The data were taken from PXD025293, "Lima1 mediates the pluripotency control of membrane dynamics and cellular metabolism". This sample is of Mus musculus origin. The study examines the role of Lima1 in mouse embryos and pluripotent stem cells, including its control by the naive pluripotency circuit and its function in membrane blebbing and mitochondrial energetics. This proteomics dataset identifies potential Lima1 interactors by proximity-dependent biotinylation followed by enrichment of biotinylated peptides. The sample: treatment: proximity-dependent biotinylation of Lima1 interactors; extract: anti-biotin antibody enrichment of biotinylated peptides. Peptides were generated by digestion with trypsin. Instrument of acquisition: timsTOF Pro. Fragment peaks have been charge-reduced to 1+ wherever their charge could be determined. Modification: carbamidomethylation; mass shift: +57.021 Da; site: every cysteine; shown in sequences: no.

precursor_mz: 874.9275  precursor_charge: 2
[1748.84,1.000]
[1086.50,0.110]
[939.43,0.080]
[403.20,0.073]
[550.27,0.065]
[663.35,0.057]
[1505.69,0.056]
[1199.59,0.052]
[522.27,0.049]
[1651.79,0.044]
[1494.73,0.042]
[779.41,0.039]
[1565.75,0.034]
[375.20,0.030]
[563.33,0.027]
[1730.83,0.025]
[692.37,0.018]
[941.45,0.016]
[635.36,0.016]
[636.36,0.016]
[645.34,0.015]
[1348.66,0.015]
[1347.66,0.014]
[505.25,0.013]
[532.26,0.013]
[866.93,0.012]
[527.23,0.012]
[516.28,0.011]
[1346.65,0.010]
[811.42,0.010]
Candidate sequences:
#1 PSAFFLFCSEYRPK: 0.99
Modified residues: only the fixed ones
Chemical formula: C83H117N19O21S
Monoisotopic mass: 1747.8392 Da
Mass error: +0.7 ppm
Share of listed intensity explained: 90%
Bonds covered: 9 of 13
From protein: High mobility group protein B1 (Hmgb1, P63158)
Taxon: Mus musculus
Precursor neutral mass: 1747.840 Da
Peptide ends: one end was not made by the enzyme
Order not shown by the fragments: S2-F4, Y11-R12, P13-K14
Fragment assignments: {"375.20": "a4", "403.20": "b4", "522.27": "a5", "532.26": "b5-H2O", "550.27": "b5", "563.33": "y4", "635.36": "a6", "645.34": "b6-H2O", "663.35": "b6", "692.37": "y5", "779.41": "y6", "939.43": "y7", "1086.50": "y8", "1199.59": "y9", "1346.65": "y10", "1347.66": "y10 13C", "1348.66": "y10 13C2", "1505.69": "b12", "1651.79": "y13", "1748.84": "parent"}